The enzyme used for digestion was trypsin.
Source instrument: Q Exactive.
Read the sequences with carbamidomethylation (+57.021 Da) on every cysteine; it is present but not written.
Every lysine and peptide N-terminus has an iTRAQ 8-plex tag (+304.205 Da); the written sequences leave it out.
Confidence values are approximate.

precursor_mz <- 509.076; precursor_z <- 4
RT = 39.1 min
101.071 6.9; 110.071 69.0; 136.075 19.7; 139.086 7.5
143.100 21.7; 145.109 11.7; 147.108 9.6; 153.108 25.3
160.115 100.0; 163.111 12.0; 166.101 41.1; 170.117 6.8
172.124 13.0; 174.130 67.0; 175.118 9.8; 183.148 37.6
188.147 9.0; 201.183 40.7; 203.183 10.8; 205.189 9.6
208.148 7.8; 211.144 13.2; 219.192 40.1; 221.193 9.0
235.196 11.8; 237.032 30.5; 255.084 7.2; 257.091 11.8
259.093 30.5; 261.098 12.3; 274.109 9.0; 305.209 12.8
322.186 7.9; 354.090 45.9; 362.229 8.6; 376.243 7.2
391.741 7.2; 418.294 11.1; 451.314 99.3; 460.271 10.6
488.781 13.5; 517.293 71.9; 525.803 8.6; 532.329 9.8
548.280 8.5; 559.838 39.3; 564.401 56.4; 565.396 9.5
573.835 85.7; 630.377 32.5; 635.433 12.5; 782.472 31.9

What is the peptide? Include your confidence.
1. GIGIHHGGLLPILK (99%)

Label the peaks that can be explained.
mz,ion
451.314,y1+
564.401,y2+
376.243,y11++++
362.229,b1+
532.329,b3+
782.472,b5+
391.741,b5++
460.271,b6++
488.781,b7++
517.293,b8++
573.835,b9++
630.377,b10++
110.071,imm. H
305.209,cleaved tag